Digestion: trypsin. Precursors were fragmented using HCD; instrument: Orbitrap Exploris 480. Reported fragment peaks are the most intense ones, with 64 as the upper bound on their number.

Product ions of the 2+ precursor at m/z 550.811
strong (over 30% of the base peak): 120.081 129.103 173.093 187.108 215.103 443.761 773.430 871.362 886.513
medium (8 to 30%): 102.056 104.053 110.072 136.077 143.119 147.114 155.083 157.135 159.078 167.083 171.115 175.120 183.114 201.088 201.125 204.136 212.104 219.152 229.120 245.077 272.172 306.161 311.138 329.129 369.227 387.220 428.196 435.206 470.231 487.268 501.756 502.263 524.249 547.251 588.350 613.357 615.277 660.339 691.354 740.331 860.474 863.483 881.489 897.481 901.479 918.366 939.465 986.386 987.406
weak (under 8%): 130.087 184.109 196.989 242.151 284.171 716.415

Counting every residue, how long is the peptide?
It contains 10 residues.

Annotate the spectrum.
147.114 y(1), 204.136 y(2), 588.350 y(5), 716.415 y(6), 773.430 y(7), 387.220 y(7) 2+, 886.513 y(8), 443.761 y(8) 2+, 215.103 b(2), 897.481 b(8), 129.103 y(1)-H2O, 130.087 y(1)-NH3, 187.108 a(2)

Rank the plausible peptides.
DVIGQLRDGK (0.99)